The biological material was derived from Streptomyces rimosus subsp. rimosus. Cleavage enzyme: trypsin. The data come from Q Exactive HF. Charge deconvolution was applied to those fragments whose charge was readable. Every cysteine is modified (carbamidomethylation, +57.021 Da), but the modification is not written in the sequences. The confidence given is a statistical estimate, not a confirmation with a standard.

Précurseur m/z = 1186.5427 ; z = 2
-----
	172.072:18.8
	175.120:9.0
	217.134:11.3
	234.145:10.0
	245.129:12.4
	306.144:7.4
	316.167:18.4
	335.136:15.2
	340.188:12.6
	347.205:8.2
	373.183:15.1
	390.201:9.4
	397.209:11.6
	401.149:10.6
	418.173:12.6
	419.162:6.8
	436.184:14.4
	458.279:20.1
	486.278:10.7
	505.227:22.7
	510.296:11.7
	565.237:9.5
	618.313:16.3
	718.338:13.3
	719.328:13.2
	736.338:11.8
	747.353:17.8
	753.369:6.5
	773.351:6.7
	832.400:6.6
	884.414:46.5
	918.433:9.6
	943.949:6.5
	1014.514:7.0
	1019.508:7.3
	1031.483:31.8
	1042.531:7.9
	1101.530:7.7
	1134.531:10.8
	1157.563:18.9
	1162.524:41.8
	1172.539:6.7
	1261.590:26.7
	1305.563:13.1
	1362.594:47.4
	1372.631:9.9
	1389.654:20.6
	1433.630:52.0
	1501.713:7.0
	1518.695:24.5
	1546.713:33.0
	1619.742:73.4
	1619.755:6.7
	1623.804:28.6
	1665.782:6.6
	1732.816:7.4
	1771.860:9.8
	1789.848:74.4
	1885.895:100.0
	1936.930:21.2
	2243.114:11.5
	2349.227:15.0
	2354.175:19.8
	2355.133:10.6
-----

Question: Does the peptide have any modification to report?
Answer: Modifications to report: none.

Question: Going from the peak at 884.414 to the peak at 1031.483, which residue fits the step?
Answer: A residue mass of 147.068, that of phenylalanine (F), matches the observed gap of 147.069.

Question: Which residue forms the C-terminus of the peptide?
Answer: The residue is lysine (K).

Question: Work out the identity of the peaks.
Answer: 172.072 b2; 306.144 int TFG; 335.136 b3; 390.201 y3; 418.173 b4-18; 419.162 b4-17; 436.184 b4; 505.227 y4; 565.237 b5-18; 618.313 y5; 736.338 b7-17; 747.353 y6; 884.414 y7; 1031.483 y8; 1162.524 y9; 1261.590 y10; 1372.631 y11-17; 1389.654 y11; 1518.695 y12; 1619.742 y13; 1732.816 y14; 1789.848 y15; 1936.930 y16

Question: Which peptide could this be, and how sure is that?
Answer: GNYTFGLTEQVMFHEIDQDK (prob. 0.99)